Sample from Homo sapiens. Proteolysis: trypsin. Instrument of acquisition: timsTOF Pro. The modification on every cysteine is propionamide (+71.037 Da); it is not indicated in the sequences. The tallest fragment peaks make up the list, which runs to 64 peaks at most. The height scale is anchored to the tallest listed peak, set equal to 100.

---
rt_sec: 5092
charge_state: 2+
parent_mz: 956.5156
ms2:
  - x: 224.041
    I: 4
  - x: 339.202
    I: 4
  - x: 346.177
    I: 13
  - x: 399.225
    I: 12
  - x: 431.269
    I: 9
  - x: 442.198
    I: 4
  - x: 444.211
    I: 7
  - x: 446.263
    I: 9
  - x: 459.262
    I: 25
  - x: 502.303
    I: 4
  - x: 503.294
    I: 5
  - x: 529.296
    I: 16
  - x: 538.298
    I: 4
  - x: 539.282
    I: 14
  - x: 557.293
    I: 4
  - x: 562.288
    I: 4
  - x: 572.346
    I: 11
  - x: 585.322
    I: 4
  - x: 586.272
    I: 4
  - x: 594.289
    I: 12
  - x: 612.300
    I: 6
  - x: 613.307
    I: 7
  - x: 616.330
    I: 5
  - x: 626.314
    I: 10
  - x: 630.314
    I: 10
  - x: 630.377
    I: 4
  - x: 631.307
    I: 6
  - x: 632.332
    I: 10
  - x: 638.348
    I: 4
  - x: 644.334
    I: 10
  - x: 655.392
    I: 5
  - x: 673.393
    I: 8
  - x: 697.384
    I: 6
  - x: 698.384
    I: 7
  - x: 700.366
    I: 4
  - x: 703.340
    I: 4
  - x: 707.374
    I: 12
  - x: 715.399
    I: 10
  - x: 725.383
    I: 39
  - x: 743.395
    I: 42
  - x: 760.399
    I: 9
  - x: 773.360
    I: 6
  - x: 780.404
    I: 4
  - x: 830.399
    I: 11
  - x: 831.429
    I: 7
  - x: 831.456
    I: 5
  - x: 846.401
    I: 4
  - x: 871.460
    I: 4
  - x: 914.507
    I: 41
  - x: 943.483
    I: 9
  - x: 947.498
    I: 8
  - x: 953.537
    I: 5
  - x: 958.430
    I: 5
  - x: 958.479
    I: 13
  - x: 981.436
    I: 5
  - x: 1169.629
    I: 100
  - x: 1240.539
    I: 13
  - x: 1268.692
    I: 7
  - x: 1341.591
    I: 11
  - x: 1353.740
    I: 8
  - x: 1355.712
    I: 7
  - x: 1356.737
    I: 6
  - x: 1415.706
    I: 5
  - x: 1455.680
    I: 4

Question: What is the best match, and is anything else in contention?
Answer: LGLDGTSVPLGAAQWGELK
Certainty: high, 99%

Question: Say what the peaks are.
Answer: {"339.202": "PLGA internal", "399.225": "b4", "446.263": "y4", "529.296": "a6", "538.298": "PLGAAQ internal", "539.282": "b6-H2O", "557.293": "b6", "585.322": "y11²⁺", "616.330": "a7", "626.314": "b7-H2O", "632.332": "y5", "644.334": "b7", "715.399": "a8", "725.383": "b8-H2O", "743.395": "b8", "760.399": "y6", "831.429": "y7", "871.460": "y17²⁺", "947.498": "precursor-H2O²⁺", "953.537": "b10", "1169.629": "y11", "1268.692": "y12", "1355.712": "y13"}